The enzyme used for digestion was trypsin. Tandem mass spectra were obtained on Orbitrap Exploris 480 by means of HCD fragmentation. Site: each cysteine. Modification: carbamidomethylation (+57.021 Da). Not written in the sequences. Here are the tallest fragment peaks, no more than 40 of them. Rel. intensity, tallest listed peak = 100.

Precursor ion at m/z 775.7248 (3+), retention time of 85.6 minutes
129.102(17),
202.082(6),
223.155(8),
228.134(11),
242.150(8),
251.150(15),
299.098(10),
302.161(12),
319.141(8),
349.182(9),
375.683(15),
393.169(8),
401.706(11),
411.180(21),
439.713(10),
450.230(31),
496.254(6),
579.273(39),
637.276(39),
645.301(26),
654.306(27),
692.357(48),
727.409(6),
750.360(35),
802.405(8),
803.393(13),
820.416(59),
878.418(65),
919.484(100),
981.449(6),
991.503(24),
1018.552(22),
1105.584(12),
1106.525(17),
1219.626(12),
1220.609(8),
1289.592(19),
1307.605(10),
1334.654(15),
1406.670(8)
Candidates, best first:
1. HLCPELQIDNSVVQLETRSS - high
PTMs: only the fixed ones
Molecular formula: C97H161N29O35S
Theoretical neutral mass: 2324.1431 Da
Error: +4.1 ppm
Measured neutral mass: 2324.153 Da
Order not fixed by the main ion series: H1-L2, P4-E5, R18-S20
Assignments: {"int. NS": 202.082, "a2": 223.155, "int. VQ": 228.134, "int. LQ": 242.150, "b2": 251.150, "b5 2+": 319.141, "y3": 349.182, "b6 2+": 375.683, "b3-H2O": 393.169, "y7-H2O 2+": 401.706, "b3": 411.180, "b7 2+": 439.713, "y4": 450.230, "b8 2+": 496.254, "y5": 579.273, "b5": 637.276, "b11-H2O 2+": 645.301, "b11 2+": 654.306, "y6": 692.357, "b6": 750.360, "y7-H2O": 802.405, "y7-NH3": 803.393, "y7": 820.416, "b7": 878.418, "y8": 919.484, "b8": 991.503, "y9": 1018.552, "y10": 1105.584, "b9": 1106.525, "y11": 1219.626, "b11-H2O": 1289.592, "b11": 1307.605, "y12": 1334.654, "b12": 1406.670}